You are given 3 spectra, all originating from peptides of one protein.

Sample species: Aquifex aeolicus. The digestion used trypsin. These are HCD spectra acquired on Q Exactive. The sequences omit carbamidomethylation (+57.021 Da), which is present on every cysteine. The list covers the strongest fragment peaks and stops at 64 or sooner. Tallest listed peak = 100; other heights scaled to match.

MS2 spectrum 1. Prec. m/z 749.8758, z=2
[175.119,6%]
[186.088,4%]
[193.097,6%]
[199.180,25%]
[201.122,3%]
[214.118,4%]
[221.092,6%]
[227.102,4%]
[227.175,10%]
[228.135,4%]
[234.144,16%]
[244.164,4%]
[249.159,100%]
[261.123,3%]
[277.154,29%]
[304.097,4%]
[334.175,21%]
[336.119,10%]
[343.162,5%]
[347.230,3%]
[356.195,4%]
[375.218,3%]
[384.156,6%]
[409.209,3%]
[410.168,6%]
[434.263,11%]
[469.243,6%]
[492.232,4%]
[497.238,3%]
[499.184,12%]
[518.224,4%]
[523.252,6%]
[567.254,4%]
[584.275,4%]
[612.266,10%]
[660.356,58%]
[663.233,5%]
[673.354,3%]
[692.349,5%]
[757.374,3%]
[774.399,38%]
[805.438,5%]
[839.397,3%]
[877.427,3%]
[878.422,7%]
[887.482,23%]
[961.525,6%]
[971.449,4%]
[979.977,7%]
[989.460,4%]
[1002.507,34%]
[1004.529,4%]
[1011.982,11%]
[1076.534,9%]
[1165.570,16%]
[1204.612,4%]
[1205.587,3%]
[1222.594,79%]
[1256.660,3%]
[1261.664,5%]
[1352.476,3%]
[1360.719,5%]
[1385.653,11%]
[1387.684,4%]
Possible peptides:
* IYGYDINPESISK (prob. 99%)
Peak identities: 234.144 y2; 347.230 y3; 434.263 y4; 660.356 y6; 774.399 y7; 887.482 y8; 1002.507 y9; 1165.570 y10; 1222.594 y11; 1385.653 y12; 277.154 b2; 334.175 b3; 497.238 b4; 612.266 b5; 839.397 b7; 757.374 y7-NH3; 249.159 a2; 469.243 a4; 584.275 a5; 193.097 int. YG-CO; 201.122 int. SI; 221.092 int. YG; 227.102 int. PE; 228.135 int. IN; 336.119 int. GYD; 343.162 int. DIN; 384.156 int. YGY; 499.184 int. YGYD

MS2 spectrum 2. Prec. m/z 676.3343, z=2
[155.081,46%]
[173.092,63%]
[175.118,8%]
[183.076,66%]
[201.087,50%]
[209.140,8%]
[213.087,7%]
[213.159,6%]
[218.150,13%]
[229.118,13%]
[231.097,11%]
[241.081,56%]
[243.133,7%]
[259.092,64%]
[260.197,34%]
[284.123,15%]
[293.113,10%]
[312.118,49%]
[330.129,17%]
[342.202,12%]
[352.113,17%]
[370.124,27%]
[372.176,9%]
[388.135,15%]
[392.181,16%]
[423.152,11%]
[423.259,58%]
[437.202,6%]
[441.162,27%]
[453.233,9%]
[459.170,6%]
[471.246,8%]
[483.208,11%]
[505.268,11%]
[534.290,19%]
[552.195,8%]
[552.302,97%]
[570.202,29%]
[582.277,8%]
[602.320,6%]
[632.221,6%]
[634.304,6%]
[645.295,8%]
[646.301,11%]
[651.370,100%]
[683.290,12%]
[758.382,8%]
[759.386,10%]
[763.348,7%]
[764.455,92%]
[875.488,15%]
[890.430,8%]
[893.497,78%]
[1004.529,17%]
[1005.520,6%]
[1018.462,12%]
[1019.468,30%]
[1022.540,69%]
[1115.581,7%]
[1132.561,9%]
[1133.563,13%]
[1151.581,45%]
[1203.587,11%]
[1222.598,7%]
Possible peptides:
* EAEEELVEYLK (prob. 99%)
Peak identities: 260.197 y2; 423.259 y3; 552.302 y4; 651.370 y5; 764.455 y6; 893.497 y7; 1022.540 y8; 1151.581 y9; 201.087 b2; 330.129 b3; 459.170 b4; 534.290 y4-H2O; 875.488 y7-H2O; 1004.529 y8-H2O; 1005.520 y8-NH3; 1133.563 y9-H2O; 183.076 b2-H2O; 312.118 b3-H2O; 441.162 b4-H2O; 570.202 b5-H2O; 683.290 b6-H2O; 173.092 a2; 213.159 int. LV; 229.118 int. VE; 231.097 int. EE-CO; 241.081 int. EE-H2O; 243.133 int. EL; 259.092 int. EE; 293.113 int. EY; 342.202 int. ELV; 370.124 int. EEE-H2O; 372.176 int. EEL; 388.135 int. EEE; 392.181 int. VEY; 471.246 int. EELV; 505.268 int. LVEY

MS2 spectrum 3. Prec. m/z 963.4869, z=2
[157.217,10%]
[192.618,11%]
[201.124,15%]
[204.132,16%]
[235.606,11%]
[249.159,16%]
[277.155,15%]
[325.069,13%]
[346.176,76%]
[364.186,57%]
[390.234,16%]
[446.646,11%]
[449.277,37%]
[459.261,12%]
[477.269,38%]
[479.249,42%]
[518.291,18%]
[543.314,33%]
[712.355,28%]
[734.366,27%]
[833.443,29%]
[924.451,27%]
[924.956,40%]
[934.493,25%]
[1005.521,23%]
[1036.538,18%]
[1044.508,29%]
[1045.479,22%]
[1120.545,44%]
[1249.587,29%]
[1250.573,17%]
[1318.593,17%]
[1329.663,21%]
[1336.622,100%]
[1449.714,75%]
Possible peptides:
* LSYILSEDATVTDQGSVK (prob. 99%)
Peak identities: 390.234 y4; 518.291 y5; 734.366 y7; 833.443 y8; 934.493 y9; 1005.521 y10; 1120.545 y11; 1249.587 y12; 1336.622 y13; 1449.714 y14; 201.124 b2; 364.186 b3; 477.269 b4; 1318.593 y13-H2O; 346.176 b3-H2O; 459.261 b4-H2O; 449.277 a4; 249.159 int. YI-CO; 277.155 int. YI

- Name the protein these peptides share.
  prephenate dehydrogenase (tyrA, O67636).

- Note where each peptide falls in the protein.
  IYGYDINPESISK (58-70), LSYILSEDATVTDQGSVK (111-128), EAEEELVEYLK (291-301).

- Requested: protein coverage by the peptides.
  Residue count: 42 covered of 311 total (14%).